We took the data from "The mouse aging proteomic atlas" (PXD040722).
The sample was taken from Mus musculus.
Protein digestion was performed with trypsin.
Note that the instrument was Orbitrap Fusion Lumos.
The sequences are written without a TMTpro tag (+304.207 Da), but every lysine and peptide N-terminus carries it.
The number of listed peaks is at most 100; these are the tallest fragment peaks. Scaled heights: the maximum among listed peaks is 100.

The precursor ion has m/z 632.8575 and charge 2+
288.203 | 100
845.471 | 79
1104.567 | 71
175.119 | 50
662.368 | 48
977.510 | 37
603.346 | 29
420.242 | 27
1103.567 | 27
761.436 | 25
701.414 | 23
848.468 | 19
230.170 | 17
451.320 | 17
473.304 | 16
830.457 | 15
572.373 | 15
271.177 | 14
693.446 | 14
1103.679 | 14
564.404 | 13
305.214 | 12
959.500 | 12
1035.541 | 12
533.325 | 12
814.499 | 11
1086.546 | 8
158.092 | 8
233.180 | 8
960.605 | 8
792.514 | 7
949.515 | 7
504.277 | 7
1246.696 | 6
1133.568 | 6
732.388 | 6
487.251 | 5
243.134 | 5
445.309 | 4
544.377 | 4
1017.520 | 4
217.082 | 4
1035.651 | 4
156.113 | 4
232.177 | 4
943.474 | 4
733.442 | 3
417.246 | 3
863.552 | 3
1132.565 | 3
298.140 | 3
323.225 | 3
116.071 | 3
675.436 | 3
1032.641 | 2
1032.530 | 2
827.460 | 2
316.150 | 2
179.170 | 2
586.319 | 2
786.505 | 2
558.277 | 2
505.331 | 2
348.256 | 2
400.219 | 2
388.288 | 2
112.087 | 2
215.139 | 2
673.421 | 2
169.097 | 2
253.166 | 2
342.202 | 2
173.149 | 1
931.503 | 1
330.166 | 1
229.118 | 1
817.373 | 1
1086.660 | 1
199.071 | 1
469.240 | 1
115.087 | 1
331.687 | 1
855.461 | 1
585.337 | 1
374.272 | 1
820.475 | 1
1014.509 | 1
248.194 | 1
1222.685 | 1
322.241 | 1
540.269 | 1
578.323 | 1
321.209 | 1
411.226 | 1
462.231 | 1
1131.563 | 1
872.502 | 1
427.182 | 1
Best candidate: DLEVSEIR (99%)
Modifications: only the fixed ones | Bond coverage: 7 of 7 | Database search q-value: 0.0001 | Protein match: Titin (Ttn, A2ASS6) | Measured neutral mass: 1263.700 Da
Peaks accounted for:
175.119 → y1 +R
288.203 → y2 +I
417.246 → y3 +E
504.277 → y4 +S
603.346 → y5 +V
732.388 → y6 +E
845.471 → y7 +L
420.242 → b1 +D
533.325 → b2 +L
662.368 → b3 +E
761.436 → b4 +V
848.468 → b5 +S
977.510 → b6 +E
158.092 → y1-NH3
271.177 → y2-NH3
400.219 → y3-NH3
487.251 → y4-NH3
585.337 → y5-H2O
586.319 → y5-NH3
827.460 → y7-H2O
830.457 → b5-H2O
959.500 → b6-H2O
505.331 → a2
733.442 → a4
820.475 → a5
949.515 → a6
199.071 → internal-SE-H2O
215.139 → internal-LE-CO
217.082 → internal-SE
229.118 → internal-EV
243.134 → internal-LE
298.140 → internal-EVS-H2O
316.150 → internal-EVS
330.166 → internal-SEI
342.202 → internal-LEV
112.087 → immonium R-NH3
305.214 → whole tag